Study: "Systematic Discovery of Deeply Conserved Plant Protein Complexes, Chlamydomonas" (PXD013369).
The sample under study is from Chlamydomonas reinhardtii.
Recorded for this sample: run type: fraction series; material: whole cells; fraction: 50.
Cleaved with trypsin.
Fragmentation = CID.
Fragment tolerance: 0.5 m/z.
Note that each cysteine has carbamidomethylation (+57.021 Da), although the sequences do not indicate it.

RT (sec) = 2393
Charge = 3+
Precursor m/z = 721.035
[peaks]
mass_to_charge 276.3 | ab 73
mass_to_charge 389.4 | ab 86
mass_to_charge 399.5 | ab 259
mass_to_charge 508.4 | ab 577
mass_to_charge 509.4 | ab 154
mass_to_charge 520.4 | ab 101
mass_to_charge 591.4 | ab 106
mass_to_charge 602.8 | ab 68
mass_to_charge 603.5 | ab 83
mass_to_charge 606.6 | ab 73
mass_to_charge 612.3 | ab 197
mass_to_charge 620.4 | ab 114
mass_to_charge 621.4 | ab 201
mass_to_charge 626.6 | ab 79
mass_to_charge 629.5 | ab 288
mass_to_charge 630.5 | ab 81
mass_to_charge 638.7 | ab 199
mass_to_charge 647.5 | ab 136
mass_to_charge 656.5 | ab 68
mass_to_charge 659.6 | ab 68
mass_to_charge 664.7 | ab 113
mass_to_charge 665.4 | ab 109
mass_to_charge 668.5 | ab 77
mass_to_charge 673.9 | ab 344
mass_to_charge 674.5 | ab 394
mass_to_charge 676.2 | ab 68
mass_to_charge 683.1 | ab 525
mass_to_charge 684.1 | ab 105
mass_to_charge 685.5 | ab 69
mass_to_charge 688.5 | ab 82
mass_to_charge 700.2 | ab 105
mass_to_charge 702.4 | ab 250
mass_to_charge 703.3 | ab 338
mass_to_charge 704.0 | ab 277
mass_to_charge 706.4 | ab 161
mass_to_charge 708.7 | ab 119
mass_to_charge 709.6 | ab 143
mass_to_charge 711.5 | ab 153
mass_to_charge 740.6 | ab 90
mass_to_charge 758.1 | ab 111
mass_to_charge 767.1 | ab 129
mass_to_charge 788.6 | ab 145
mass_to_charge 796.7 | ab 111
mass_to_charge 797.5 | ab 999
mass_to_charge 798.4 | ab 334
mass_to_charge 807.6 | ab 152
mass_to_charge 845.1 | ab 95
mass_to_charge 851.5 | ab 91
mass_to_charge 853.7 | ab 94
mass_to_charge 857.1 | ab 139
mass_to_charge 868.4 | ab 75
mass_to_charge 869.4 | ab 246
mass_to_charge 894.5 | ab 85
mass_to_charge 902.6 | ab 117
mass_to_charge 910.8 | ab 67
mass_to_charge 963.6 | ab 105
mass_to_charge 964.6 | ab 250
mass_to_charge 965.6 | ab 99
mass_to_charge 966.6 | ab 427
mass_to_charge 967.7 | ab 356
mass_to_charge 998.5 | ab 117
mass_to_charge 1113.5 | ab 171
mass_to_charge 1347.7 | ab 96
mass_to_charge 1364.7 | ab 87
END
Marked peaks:
ion	m/z
y6	629.5
y7	700.2
y8	797.5
y8++	399.5
y9	868.4
y14++	668.5
y16++	740.6
y18++	853.7
y19++	910.8
b9	963.6
b13++	647.5
b14	1364.7
b14++	683.1
b16++	767.1
y9-NH3	851.5
b12-H2O++	602.8
b14-H2O++	673.9
b16-H2O++	758.1
y6-NH3 or b12++	612.3
y6 iso1	630.5
y8 iso1	798.4
Rank 1: QVLDLISGHGSDAAPAPGEAQK (prob. 99%)
Monoisotopic mass: 2160.0811 Da | Cleavages seen: 9 of 21 | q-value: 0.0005 | Residues whose order the peaks leave open: Q1-L3, S7-G8, G10-A13, P17-K22